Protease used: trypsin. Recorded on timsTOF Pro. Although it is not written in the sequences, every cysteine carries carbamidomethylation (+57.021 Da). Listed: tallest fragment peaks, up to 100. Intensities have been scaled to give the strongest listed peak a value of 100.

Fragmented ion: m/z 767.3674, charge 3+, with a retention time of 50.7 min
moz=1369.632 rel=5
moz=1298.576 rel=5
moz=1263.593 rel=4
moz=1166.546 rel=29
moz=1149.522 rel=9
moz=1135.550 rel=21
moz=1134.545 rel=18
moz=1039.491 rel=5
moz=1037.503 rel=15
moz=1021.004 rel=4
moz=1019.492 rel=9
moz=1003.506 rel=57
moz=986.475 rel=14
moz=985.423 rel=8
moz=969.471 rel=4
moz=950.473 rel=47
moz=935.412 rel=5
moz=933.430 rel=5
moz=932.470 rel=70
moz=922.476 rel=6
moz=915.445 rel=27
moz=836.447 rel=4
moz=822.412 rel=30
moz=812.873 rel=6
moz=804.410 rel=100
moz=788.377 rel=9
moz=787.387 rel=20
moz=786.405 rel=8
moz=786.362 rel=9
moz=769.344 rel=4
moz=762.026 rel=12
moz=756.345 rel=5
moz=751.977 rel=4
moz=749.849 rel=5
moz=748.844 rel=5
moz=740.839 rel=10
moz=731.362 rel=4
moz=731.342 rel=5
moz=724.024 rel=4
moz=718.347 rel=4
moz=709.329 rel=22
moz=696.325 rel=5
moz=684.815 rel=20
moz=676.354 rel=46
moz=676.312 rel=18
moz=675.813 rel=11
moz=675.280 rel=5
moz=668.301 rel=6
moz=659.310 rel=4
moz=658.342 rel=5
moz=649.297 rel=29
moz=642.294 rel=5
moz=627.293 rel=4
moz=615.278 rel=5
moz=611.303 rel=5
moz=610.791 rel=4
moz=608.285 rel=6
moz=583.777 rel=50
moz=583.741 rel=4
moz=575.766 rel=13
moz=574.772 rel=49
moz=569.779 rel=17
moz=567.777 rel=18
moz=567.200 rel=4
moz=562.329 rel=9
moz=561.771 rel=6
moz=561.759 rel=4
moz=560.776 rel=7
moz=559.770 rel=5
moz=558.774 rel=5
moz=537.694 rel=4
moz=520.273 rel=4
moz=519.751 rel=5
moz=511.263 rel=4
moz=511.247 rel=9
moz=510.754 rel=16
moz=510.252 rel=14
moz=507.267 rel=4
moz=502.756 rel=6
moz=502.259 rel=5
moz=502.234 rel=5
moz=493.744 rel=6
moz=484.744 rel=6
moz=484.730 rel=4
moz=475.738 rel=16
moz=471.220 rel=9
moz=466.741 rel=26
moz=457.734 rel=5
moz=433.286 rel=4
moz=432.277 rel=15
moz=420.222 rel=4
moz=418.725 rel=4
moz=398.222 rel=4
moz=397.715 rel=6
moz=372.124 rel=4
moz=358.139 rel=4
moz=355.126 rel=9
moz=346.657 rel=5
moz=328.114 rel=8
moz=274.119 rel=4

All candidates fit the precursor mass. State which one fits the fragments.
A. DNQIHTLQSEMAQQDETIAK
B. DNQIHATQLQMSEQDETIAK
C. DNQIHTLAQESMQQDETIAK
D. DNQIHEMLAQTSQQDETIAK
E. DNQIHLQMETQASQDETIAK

It's A: DNQIHTLQSEMAQQDETIAK. Matched b and y ion counts: 27 for A, 12 for B, 17 for C, 16 for D and 10 for E.

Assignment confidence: near certain
Identified fragments: {"346.657": "b6-NH3++", "358.139": "b3", "432.277": "y4", "457.734": "y8-H2O++", "466.741": "y8++", "471.220": "b4", "475.738": "b8++", "493.744": "y9-NH3++", "502.259": "y9++", "502.756": "y9++ 13C", "510.252": "b9-H2O++", "510.754": "b9-H2O++ 13C", "558.774": "y10-H2O++", "567.777": "y10++", "574.772": "b10-H2O++", "583.777": "b10++", "608.285": "b5", "649.297": "b11++", "658.342": "y6-H2O", "675.813": "y12++", "676.312": "y12++ 13C", "676.354": "y6", "684.815": "b12++", "709.329": "b6", "748.844": "b13++", "786.405": "y7-H2O", "787.387": "y7-NH3", "804.410": "y7", "812.873": "b14++", "822.412": "b7", "915.445": "y16++", "922.476": "a8", "932.470": "y8", "950.473": "b8", "985.423": "b17++", "986.475": "y9-NH3", "1003.506": "y9", "1019.492": "b9-H2O", "1037.503": "b9", "1134.545": "y10", "1135.550": "y10 13C", "1149.522": "b10-NH3", "1166.546": "b10", "1263.593": "y11"}